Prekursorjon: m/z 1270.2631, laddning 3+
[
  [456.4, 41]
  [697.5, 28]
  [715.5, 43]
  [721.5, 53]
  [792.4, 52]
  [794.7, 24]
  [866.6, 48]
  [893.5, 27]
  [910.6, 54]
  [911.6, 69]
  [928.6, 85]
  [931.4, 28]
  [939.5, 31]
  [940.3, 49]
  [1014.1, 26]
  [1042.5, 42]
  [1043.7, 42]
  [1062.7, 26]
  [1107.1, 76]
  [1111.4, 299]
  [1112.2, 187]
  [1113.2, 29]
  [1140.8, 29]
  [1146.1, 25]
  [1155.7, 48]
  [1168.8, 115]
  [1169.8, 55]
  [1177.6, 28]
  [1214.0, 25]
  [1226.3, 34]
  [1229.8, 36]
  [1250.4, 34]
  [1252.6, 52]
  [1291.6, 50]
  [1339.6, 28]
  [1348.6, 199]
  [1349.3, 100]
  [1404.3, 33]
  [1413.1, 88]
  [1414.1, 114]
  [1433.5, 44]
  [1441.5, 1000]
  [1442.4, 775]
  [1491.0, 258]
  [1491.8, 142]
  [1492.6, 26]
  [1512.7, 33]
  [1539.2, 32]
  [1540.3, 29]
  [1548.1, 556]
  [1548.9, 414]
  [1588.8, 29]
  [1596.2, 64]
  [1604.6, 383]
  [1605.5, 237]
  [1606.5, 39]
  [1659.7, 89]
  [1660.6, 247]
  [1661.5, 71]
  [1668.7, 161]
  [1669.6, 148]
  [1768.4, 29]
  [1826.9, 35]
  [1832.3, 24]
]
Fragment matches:
715.5: b7
721.5: y6
792.4: y7
928.6: b9
939.5: y16^2
1042.5: y9
1062.7: y18^2
1111.4: y19^2
1155.7: y10
1168.8: y20^2
1348.6: y23^2
1413.1: y24^2
1441.5: y25^2
1491.0: y26^2
1548.1: y27^2
1588.8: b15
1604.6: y28^2
1659.7: y29-H2O^2 or y29-NH3^2
1668.7: b16-NH3 or y29^2
1768.4: y31^2
Possible peptides:
- DGTTVQLNVGEDEDDPVFFFSDLLIHLAAEQMDK, 99%
Formula: C168H254N40O59S
Calculated monoisotopic mass: 3807.7826 Da
Mass error: -4.0 ppm
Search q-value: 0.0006
Protein match: M18 family aminopeptidase (SAMN02745229_02352, A0A1M5ZKM1)
Protein positions: 149-182
Species: Butyrivibrio fibrisolvens
Order not shown by the fragments: D1-T3, T4-Q6, D12-D14, V17-F18, F19-L24, H26-L27, A29-K34

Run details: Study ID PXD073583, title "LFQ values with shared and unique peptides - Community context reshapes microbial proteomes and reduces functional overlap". Experimental condition: medium: YCFA medium. enzyme=trypsin. Peptide fragmentation: CID. Fragment tolerance: 0.5 m/z.